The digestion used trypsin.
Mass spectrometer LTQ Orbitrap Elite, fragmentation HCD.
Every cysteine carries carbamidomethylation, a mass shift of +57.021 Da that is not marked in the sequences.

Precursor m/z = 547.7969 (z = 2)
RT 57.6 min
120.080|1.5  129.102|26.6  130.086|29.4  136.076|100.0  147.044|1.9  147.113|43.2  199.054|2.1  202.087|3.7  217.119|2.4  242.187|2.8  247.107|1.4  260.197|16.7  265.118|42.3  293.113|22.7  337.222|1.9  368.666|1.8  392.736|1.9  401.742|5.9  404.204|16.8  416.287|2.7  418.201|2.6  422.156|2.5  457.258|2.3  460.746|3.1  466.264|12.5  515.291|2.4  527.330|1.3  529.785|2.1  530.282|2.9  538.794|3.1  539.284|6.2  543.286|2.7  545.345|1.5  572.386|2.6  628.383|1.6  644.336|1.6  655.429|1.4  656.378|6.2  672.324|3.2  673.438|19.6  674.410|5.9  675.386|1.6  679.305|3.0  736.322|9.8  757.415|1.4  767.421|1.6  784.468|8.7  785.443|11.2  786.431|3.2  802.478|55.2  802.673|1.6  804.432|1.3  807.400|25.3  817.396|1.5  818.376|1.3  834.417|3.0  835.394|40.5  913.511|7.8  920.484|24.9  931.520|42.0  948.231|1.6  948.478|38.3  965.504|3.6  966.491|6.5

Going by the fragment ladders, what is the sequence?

For precursor m/z 547.7969 and charge 2+: neutral mass 1093.579 Da.

Series: y; read from: C-terminus; start: water plus a proton (19.018):
y1 147.113: +128.095 = K
y2 260.197: +113.084 = L/I
y(n) 416.287: +156.090 = a gap that could be R, or G + V
y(n) 572.386: +156.099 = R
y(n) 673.438: +101.052 = T
y(n) 802.478: +129.040 = E
y(n) 931.520: +129.042 = E
Delta (MH+ - last y): 163.07 = Y

b ions read from the N-terminal end; the starting point is a proton (1.007):
b2 293.113: +292.106 = a gap that could be E + Y
b3 422.156: +129.043 = E
b5 679.305: +257.149 = a gap that could be E + K, or R + T
b6 736.322: +57.017 = G
b7 835.394: +99.072 = V
b8 948.478: +113.084 = L/I
From the end of the b ladder to the whole peptide (MH+, less water): 128.10 = K

The assignment is YEETRGVLK, and calculation gives its mass as 1093.577 Da. The ladders do not distinguish L from I.

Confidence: 99%
Labelled peaks:
- y1-H2O, 129.102
- y1-NH3, 130.086
- imm Y, 136.076
- y1, 147.113
- y2-H2O, 242.187
- y2, 260.197
- a2, 265.118
- b2, 293.113
- y6^2+, 337.222
- b6^2+, 368.666
- y7-H2O^2+, 392.736
- y7^2+, 401.742
- y4, 416.287
- b7^2+, 418.201
- b3, 422.156
- y8-H2O^2+, 457.258
- y8^2+, 466.264
- parent-H2O^2+, 538.794
- parent-NH3^2+, 539.284
- y5, 572.386
- y6-H2O, 655.429
- y6, 673.438
- b5, 679.305
- b6, 736.322
- y7-H2O, 784.468
- y7, 802.478
- a7, 807.400
- b7, 835.394
- y8-H2O, 913.511
- a8, 920.484
- y8, 931.520
- b8, 948.478